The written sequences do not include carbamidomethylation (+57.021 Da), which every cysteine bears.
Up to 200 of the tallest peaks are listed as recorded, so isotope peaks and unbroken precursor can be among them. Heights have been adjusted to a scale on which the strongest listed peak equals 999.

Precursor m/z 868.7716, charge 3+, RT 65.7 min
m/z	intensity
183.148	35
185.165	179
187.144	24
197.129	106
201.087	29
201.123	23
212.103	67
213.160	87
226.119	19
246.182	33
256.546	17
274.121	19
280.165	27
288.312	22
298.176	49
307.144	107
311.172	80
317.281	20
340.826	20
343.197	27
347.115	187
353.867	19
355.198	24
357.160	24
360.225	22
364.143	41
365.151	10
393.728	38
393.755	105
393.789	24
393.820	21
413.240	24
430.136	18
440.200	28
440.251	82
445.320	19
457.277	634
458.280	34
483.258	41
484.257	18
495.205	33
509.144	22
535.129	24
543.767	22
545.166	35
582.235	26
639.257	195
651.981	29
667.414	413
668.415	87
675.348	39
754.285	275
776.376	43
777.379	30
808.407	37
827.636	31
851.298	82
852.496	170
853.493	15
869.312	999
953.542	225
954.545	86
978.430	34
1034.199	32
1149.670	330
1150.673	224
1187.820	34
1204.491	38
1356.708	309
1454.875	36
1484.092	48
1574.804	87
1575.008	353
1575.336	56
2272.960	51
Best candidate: VLAEFSMDTTLSCPVTGQPLPNVK [0.90]
Theoretical neutral mass: 2603.2975 Da
Precursor mass error: -1.7 ppm
Share of listed intensity explained: 46%
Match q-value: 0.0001
Source protein: Hemicentin-1 (A0A5K4FDL1)
Taxon: Schistosoma mansoni
Precursor neutral mass: 2603.293 Da
Order taken from the database: V1-L2, A3-E4, F5-C13, P14-V15, G17-Q18, P19-L20, V23-K24
Fragment ions: {"185.165": "a2", "197.129": "PV internal", "201.087": "AE internal", "201.123": "LS internal", "212.103": "PN internal", "213.160": "b2", "226.119": "QP internal", "246.182": "y2", "280.165": "PVT-H2O internal", "298.176": "PVT internal", "311.172": "PNV internal", "343.197": "y3-NH3", "355.198": "PVTG internal", "357.160": "CPV internal", "360.225": "y3", "413.240": "b4", "440.251": "y4-NH3", "457.277": "y4", "458.280": "y4 13C", "483.258": "PVTGQ internal", "484.257": "PVTGQ internal 13C", "667.414": "y6", "668.415": "y6 13C", "852.496": "y8", "853.493": "y8 13C", "953.542": "y9", "954.545": "y9 13C", "1149.670": "y11", "1150.673": "y11 13C"}

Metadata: Sample source (organism): Schistosoma mansoni. Recorded for this sample: material: esophageal fragment; time: adult, 45 days after mouse infection. Digested with trypsin.